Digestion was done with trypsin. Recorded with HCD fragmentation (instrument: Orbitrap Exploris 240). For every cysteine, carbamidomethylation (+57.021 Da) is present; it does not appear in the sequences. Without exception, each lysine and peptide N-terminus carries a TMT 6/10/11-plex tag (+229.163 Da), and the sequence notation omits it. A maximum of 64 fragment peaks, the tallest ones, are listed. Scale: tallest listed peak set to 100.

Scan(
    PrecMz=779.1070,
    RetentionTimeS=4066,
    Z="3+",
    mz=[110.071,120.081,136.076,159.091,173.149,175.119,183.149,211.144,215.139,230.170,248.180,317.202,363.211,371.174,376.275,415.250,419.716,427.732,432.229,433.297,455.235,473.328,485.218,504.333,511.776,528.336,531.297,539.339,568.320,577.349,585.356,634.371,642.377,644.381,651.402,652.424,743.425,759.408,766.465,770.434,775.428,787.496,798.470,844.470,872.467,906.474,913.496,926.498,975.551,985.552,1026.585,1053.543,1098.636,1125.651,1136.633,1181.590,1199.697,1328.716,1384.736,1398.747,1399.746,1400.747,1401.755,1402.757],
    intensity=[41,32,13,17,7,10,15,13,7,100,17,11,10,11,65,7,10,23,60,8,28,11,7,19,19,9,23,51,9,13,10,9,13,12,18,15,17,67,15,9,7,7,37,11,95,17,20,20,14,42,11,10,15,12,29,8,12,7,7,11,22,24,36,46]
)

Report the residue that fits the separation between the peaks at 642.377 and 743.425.
That is a gap of 101.048, so it matches threonine (T) (residue mass 101.048).

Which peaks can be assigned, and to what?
{"376.275": "y1 +K", "539.339": "y2 +Y", "652.424": "y3 +I", "766.465": "y4 +N", "926.498": "y5 +C", "1136.633": "y7 +PL", "415.250": "b2 +AN", "528.336": "b3 +L", "585.356": "b4 +G", "642.377": "b5 +G", "743.425": "b6 +T", "872.467": "b7 +E", "985.552": "b8 +I", "1098.636": "b9 +L", "455.235": "y5-NH3++", "511.776": "y6-NH3++", "844.470": "a7", "371.174": "int PLC", "485.218": "int PLCN", "136.076": "imm Y", "230.170": "tag ion"}

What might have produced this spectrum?
ANLGGTEILTPLCNIYK 0.99
Probable co-eluting peptide: SDVLDFFQK, 2+, precursor 778.94. Ions: b2 432.229, y2 504.333, b3 531.297, b4 644.381, y3 651.402, b5 759.408, y4 798.470, b6 906.474, y5 913.496, y6 1026.585, b7 1053.543, y7 1125.651